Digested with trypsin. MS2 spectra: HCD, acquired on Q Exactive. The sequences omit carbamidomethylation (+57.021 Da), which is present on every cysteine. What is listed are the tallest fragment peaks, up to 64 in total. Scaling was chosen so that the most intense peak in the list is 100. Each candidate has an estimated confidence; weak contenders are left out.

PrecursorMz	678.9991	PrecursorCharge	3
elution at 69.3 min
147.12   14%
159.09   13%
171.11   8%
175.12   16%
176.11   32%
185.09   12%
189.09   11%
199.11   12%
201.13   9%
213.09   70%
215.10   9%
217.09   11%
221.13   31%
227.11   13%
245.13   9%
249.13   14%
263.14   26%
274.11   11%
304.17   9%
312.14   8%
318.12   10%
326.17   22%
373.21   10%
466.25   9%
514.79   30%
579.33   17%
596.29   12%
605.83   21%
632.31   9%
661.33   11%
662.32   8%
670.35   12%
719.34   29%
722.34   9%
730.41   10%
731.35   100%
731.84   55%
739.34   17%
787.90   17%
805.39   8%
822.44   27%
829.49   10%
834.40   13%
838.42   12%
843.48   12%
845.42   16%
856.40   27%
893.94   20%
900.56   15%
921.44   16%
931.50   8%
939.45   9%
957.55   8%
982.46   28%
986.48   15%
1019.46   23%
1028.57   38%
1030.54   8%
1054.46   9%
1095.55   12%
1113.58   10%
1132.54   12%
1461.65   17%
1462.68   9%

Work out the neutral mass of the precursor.
Computed: 2033.975 Da. Method: (m/z − 1.00728) × 3.

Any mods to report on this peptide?
No reportable modification.

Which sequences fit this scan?
FTPDIPTMLYHGTQEER
Probability: 99%

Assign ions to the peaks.
y12++ 731.35, a2 221.13, y6 719.34, y7 856.40, y8 1019.46, internal PDI 326.17, y15++ 893.94, y13++ 787.90, y14++ 845.42, y1 175.12, b2 249.13, y15+++ 596.29, y9 1132.54, y2 304.17, y10++ 632.31, y12-H2O++ 722.34, y5 662.32